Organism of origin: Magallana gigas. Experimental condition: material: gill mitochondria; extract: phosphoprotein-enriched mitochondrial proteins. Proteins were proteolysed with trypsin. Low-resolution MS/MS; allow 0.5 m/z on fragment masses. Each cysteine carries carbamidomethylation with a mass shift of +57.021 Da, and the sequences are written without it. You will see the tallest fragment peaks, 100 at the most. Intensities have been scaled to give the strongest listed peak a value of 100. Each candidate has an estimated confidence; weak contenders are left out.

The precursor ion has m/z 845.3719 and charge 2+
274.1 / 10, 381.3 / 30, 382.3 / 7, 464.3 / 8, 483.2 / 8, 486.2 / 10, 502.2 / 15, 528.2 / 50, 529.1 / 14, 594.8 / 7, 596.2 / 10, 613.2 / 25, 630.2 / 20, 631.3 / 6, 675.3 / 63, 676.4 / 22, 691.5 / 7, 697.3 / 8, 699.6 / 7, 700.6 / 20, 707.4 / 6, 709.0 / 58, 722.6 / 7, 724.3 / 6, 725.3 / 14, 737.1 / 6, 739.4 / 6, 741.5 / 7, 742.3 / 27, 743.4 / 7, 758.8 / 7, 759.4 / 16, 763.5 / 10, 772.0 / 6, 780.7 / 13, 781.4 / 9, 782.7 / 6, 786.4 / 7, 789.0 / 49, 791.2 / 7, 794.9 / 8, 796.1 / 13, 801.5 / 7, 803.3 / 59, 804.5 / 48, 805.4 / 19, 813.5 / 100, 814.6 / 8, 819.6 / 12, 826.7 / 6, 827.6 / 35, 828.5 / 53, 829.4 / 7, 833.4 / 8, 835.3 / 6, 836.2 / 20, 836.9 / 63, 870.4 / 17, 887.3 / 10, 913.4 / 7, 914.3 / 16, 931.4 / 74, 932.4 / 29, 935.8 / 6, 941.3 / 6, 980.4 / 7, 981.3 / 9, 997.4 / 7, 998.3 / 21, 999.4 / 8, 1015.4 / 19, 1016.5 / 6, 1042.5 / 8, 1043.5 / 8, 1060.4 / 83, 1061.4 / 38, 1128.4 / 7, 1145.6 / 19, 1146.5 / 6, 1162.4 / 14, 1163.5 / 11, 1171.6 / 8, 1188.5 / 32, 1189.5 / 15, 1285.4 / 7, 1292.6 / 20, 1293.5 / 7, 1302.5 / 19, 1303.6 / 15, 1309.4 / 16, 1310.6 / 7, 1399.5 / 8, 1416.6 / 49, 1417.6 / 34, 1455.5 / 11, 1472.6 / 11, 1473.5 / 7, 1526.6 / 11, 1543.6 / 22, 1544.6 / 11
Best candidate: LCNNQEQQFM(+15.99)YAK
Match confidence: 99%
Chemical formula: C71H108N20O24S2
Calculated monoisotopic mass: 1688.7287 Da
Precursor error: +0.3 ppm
Matched intensity: 61%
Cleavages seen: 12 of 12
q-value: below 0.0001
Measured neutral mass: 1688.729 Da
Order not shown by the fragments: none
Fragment assignments: 1060.4 y8, 931.4 y7, 675.3 y5, 803.3 y6, 709.0 y11²⁺, 528.2 y4, 1416.6 y11, 789.0 y12²⁺, 1061.4 y8+i, 1417.6 y11+i, 1188.5 y9, 381.3 y3, 932.4 y7+i, 742.3 b6-NH3, 613.2 b5-NH3, 676.4 y5+i, 1543.6 b12, 998.3 b8-NH3, 836.2 precursor-H2O²⁺, 630.2 b5, 1015.4 b8, 1302.5 y10, 914.3 y7-NH3, 1309.4 b10, 502.2 b4, 1189.5 y9+i, 1303.6 y10+i, 1162.4 b9, 529.1 y4+i, 1163.5 b9+i, 1526.6 b12-NH3, 1544.6 b12+i, 1472.6 b11, 1455.5 b11-NH3, 887.3 b7, 274.1 b2, 1399.5 y11-NH3, 1171.6 y9-NH3, 999.4 b8-NH3+i, 1042.5 y8-H2O, 594.8 y9²⁺, 1310.6 b10+i, 382.3 y3+i, 1285.4 y10-NH3, 786.4 y6-NH3, 997.4 b8-H2O, 743.4 b6-NH3+i, 1473.5 b11+i, 913.4 y7-H2O, 1016.5 b8+i, 631.3 b5+i